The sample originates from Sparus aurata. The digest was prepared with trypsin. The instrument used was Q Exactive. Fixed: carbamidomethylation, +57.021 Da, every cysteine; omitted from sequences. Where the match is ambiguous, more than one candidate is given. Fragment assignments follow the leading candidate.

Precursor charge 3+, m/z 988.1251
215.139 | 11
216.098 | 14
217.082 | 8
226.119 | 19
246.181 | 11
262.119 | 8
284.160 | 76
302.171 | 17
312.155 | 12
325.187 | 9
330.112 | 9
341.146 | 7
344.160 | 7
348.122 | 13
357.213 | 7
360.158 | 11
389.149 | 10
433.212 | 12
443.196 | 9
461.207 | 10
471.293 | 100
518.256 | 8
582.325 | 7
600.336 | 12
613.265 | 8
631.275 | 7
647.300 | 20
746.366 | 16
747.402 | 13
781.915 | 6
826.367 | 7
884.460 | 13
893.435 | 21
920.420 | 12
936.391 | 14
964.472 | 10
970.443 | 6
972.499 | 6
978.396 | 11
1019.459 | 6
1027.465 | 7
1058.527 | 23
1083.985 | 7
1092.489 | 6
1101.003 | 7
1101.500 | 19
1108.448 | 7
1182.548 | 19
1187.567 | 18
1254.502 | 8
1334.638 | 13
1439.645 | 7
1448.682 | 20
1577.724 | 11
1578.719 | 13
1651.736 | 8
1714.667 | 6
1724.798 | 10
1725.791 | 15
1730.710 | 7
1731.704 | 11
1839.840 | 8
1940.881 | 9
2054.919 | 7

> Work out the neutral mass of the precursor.
With 1.00728 as the proton mass, (m/z − 1.00728) × 3 = 2961.353 Da.

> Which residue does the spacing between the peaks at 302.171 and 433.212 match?
Subtraction gives 131.041, which matches the residue mass of methionine (M) (131.040).

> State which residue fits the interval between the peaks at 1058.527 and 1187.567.
Delta = 129.040; match: glutamate (E) (residue mass 129.043).

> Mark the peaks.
{"246.181": "y2", "471.293": "y4", "600.336": "y5", "747.402": "y6", "884.460": "y7", "1058.527": "y9", "1187.567": "y10", "1334.638": "y11", "1448.682": "y12", "1577.724": "y13", "1724.798": "y14", "970.443": "y16 2+", "1027.465": "y17 2+", "1101.003": "y18 2+", "302.171": "b3", "433.212": "b4", "357.213": "y3-NH3", "582.325": "y5-H2O", "1092.489": "y18-NH3 2+", "284.160": "b3-H2O", "631.275": "b6-H2O", "215.139": "int TL", "216.098": "int NT", "217.082": "int DT", "226.119": "int PQ", "262.119": "int FN", "325.187": "int PQV", "330.112": "int MDT-H2O", "348.122": "int MDT", "360.158": "int LMD", "461.207": "int TLMD", "1578.719": "y13 isotope", "1725.791": "y14 isotope"}

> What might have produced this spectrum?
* STLMDTLFNTNFENFESSHFEPQVK (near certain, 99%)

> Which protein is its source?
Septin (SEPTIN10, A0A671WNI0), residues 79 to 103.

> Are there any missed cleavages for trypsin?
Count: 0.

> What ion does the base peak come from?
m/z 471.293 = y4; the last 4 residues (PQVK), charge 1+.